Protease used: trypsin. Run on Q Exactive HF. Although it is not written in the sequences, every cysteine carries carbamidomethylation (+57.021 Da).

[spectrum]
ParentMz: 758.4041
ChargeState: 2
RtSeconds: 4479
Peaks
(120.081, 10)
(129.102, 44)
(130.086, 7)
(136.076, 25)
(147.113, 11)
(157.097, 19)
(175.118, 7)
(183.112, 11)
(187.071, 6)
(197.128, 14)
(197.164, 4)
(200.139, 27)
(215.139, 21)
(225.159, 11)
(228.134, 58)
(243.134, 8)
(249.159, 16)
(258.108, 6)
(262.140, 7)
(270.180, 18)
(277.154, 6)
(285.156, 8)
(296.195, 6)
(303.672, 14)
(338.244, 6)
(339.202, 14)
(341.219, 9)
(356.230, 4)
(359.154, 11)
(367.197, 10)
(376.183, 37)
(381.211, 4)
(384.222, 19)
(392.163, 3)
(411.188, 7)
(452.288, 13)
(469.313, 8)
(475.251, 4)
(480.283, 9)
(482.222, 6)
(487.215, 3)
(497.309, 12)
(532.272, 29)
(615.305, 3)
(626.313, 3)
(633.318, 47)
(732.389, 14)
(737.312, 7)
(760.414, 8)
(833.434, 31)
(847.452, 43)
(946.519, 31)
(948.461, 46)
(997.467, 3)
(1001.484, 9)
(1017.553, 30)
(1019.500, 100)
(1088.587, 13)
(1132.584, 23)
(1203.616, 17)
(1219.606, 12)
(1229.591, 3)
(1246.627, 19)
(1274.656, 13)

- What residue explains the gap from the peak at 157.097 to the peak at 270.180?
  The step is 113.083; leucine or isoleucine (L/I) has residue mass 113.084 and matches it.

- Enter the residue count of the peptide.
  The peptide has 15 residues.

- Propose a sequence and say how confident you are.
  GVLNIADTVTGVNDK
Conf.: near certain

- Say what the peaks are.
    147.113 y1
  262.140 y2
  376.183 y3
  475.251 y4
  532.272 y5
  633.318 y6
  732.389 y7
  833.434 y8
  948.461 y9
  1019.500 y10
  1132.584 y11
  1246.627 y12
  157.097 b2
  270.180 b3
  384.222 b4
  497.309 b5
  130.086 y1-NH3
  359.154 y3-NH3
  615.305 y6-H2O
  1001.484 y10-H2O
  1229.591 y12-NH3
  367.197 b4-NH3
  480.283 b5-NH3
  129.102 a2
  356.230 a4
  469.313 a5
  187.071 internal AD
  200.139 internal LN-CO
  228.134 internal LN
  341.219 internal LNI
Another precursor seems to contribute: ELADAAVSTIEIER, charge 2, m/z 758.90; its peaks: y1 175.118, b2 243.134, y6 760.414, y7 847.452, y8 946.519, y9 1017.553, y10 1088.587, y11 1203.616, y12 1274.656